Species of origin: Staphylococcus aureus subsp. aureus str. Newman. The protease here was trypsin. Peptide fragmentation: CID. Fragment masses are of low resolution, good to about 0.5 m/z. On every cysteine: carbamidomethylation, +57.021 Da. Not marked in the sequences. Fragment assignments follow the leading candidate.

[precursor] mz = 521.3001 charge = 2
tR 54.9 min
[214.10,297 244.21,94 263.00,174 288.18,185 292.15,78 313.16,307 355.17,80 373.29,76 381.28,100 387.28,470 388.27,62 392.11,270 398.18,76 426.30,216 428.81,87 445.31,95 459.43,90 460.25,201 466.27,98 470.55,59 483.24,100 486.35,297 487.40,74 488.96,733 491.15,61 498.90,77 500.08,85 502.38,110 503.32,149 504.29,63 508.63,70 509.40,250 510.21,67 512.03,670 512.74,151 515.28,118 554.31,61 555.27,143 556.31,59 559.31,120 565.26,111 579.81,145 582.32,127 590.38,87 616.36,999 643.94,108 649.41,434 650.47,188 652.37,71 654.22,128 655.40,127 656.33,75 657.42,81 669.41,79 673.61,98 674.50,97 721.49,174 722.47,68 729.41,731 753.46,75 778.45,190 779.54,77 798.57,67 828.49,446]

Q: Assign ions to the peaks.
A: 244.21 is y2 +PK; 373.29 is y3 +E; 460.25 is y4 +S; 559.31 is y5 +V; 616.36 is y6 +G; 729.41 is y7 +L; 828.49 is y8 +V; 214.10 is b2 +VN; 313.16 is b3 +V; 426.30 is b4 +L; 483.24 is b5 +G; 582.32 is b6 +V; 669.41 is b7 +S; 798.57 is b8 +E; 355.17 is y3-H2O; 466.27 is b5-NH3; 652.37 is b7-NH3; 512.03 is prec-H2O++

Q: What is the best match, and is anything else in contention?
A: VNVLGVSEPK
Estimated probability: 0.99

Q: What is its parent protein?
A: Multifunctional fusion protein (secDF, A0A0H3K8W4), residues 73 to 82.